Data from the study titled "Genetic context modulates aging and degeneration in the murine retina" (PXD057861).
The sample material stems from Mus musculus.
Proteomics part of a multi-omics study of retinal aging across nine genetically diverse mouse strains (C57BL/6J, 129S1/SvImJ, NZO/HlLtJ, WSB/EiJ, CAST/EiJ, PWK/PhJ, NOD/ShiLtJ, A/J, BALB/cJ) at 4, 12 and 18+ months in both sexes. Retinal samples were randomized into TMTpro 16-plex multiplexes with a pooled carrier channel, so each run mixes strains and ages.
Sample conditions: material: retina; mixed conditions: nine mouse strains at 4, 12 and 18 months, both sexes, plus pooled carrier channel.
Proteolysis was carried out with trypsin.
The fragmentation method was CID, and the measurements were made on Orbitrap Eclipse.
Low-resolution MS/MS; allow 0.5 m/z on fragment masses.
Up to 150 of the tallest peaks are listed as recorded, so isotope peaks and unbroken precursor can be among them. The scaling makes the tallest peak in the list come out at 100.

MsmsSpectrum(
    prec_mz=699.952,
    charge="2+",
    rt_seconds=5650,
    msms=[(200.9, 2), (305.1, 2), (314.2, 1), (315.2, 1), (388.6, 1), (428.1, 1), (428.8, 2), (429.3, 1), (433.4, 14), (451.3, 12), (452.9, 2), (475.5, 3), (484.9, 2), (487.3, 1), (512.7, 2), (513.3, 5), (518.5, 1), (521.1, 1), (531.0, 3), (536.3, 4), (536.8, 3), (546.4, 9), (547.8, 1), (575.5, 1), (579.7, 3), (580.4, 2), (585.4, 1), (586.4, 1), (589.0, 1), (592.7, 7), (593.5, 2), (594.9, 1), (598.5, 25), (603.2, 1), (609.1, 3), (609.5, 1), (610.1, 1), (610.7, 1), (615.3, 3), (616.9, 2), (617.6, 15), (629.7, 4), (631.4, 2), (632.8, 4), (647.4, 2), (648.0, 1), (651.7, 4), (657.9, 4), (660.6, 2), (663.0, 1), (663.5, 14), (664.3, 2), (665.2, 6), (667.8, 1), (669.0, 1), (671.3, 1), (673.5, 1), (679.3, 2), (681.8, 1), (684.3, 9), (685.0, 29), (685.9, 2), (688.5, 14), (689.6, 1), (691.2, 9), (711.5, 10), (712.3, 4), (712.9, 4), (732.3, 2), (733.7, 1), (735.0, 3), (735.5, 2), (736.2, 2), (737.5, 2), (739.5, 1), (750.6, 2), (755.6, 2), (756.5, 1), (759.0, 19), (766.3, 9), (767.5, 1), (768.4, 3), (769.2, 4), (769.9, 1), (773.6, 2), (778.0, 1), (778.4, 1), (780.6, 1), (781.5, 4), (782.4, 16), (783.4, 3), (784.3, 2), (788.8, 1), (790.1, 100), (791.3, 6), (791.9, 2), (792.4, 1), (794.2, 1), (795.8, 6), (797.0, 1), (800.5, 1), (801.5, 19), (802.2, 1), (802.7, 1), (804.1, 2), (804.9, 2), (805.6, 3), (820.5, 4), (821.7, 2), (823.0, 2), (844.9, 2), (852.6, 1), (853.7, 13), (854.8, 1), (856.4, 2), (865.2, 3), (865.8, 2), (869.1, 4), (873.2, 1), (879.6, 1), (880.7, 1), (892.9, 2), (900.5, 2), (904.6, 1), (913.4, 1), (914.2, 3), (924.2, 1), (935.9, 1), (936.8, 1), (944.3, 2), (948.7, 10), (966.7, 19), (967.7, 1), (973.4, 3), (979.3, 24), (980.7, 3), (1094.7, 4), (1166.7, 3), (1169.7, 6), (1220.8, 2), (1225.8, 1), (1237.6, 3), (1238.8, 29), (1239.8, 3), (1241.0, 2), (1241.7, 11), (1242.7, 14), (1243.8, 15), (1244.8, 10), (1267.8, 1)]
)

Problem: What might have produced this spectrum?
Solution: (tmtpro)-QLAAIFK(tmtpro)
Confidence: 99%
Close rivals: -

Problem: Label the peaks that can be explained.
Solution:
433.4  b1
451.3  y1
546.4  b2
598.5  y2
617.6  b3
660.6  a4
688.5  b4
689.6  b4+i
691.2  p-H2O^2
711.5  y3
712.3  y3+i
782.4  y4
783.4  y4+i
801.5  b5
853.7  y5
854.8  y5+i
948.7  b6
966.7  y6
967.7  y6+i